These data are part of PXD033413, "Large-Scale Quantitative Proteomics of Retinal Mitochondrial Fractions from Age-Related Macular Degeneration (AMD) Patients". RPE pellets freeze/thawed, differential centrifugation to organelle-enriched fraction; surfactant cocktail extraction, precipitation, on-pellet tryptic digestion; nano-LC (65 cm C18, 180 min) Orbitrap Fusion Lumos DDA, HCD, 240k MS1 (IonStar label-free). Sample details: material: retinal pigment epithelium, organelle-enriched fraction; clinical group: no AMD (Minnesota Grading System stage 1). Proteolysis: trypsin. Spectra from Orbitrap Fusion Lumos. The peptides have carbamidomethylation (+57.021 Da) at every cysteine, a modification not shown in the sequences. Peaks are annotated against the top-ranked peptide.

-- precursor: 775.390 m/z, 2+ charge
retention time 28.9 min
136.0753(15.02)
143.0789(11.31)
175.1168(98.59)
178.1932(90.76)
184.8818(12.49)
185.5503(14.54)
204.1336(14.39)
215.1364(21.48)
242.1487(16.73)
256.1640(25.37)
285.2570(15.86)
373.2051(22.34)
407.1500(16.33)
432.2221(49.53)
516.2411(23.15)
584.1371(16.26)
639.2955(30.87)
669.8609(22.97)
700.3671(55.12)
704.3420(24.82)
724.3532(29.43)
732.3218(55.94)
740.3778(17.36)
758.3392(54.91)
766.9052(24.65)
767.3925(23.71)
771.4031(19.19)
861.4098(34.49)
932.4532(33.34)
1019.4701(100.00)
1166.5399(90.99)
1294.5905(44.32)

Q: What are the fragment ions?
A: 1019.4701 y8, 175.1168 y1, 1166.5399 y9, 1294.5905 y10, 861.4098 y6, 932.4532 y7, 639.2955 y10-NH3++, 724.3532 y5, 256.1640 b3, 704.3420 y11++, 136.0753 immonium Y, 143.0789 b2

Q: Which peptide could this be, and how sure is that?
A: AAIQFSAHEEYKR
Conf.: 99%

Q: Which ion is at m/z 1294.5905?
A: Peak m/z 1294.5905 -> y10: the last 10 residues (QFSAHEEYKR), charge 1+.